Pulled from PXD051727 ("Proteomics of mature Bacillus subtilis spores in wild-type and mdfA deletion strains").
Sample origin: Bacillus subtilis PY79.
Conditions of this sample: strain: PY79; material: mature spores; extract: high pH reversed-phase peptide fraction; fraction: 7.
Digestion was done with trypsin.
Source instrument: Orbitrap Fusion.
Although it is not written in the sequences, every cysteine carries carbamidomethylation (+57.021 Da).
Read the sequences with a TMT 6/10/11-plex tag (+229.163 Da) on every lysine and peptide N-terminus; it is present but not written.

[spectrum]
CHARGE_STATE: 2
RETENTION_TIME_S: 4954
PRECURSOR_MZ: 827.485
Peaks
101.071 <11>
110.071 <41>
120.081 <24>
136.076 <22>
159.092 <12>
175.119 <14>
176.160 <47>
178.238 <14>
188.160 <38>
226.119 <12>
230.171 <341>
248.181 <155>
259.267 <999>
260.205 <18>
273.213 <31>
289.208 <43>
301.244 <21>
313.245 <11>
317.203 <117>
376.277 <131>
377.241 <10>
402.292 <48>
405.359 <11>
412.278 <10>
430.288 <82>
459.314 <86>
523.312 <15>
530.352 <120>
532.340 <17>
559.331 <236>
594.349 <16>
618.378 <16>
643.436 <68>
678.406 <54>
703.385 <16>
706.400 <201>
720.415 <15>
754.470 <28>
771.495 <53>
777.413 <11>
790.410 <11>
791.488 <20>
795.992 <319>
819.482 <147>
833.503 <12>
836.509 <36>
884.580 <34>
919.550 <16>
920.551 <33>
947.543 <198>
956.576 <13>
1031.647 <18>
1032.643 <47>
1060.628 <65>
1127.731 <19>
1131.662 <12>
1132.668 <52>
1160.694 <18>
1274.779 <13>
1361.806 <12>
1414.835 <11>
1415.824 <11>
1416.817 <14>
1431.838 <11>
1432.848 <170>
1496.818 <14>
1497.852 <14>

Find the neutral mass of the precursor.
Subtract 1.00728 from the m/z and multiply the result by 2: 1652.955 Da.

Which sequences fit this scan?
{"SLEFLQIAM(+15.99)K": 0.99}

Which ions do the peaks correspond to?
Q immonium = 101.071 | F immonium = 120.081 | whole tag = 230.171 | a1 = 289.208 | b1 = 317.203 | y1 = 376.277 | a2 = 402.292 | b2-H2O = 412.278 | b2 = 430.288 | y2-CH4SO = 459.314 | y2 = 523.312 | y3-CH4SO = 530.352 | b3 = 559.331 | y3 = 594.349 | y4-CH4SO = 643.436 | a4 = 678.406 | b4 = 706.400 | y5-CH4SO = 771.495 | a5 = 791.488 | b5 = 819.482 | y6-CH4SO = 884.580 | a6 = 919.550 | b6 = 947.543 | y7-CH4SO = 1031.647 | b7 = 1060.628 | b8 = 1131.662 | y8-CH4SO = 1160.694

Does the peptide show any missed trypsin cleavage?
Zero missed sites.

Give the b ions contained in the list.
b1, b2, b3, b4, b5, b6, b7 and b8.

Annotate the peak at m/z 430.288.
The m/z 430.288 peak is b2, meaning the first 2 residues (SL), charge 1+.